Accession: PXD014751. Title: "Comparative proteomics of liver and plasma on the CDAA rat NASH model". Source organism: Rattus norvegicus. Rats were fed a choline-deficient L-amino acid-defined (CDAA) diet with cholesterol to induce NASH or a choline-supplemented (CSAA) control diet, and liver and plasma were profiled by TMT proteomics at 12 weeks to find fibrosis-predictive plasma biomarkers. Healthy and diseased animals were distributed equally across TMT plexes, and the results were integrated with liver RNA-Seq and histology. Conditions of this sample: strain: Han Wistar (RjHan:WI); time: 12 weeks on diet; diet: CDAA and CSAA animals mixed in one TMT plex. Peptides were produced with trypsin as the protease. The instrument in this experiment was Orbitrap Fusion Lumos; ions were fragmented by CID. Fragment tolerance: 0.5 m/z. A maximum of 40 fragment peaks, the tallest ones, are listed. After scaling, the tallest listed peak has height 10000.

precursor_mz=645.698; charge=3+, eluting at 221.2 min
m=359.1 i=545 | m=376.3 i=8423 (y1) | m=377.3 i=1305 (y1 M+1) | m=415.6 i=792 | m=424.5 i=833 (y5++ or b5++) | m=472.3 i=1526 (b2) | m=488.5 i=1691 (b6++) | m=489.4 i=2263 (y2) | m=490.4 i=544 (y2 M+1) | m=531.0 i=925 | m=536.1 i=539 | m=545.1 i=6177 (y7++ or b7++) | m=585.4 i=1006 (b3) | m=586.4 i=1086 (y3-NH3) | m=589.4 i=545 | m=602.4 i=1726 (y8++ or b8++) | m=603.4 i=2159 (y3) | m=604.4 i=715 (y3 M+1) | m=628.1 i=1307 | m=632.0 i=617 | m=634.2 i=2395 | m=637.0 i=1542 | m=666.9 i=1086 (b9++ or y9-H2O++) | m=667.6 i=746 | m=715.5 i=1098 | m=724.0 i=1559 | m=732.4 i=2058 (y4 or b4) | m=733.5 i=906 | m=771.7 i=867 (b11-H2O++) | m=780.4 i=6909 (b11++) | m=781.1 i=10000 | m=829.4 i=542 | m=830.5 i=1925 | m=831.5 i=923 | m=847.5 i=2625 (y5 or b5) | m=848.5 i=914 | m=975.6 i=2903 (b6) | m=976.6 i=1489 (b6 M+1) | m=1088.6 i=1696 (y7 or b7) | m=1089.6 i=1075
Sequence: [TMT6plex]-IELFDQIDENLK[TMT6plex], 99%
Modified residues: a TMT 6/10/11-plex tag on the N-terminus and a TMT 6/10/11-plex tag on K12
Molecular formula: C82[13C]8H145N17[15N]2O27
Share of listed intensity explained: 63%
Cleavages seen: 6 of 11
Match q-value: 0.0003
Stretches of unproven order: I1-E2, F4-Q6, I7-E9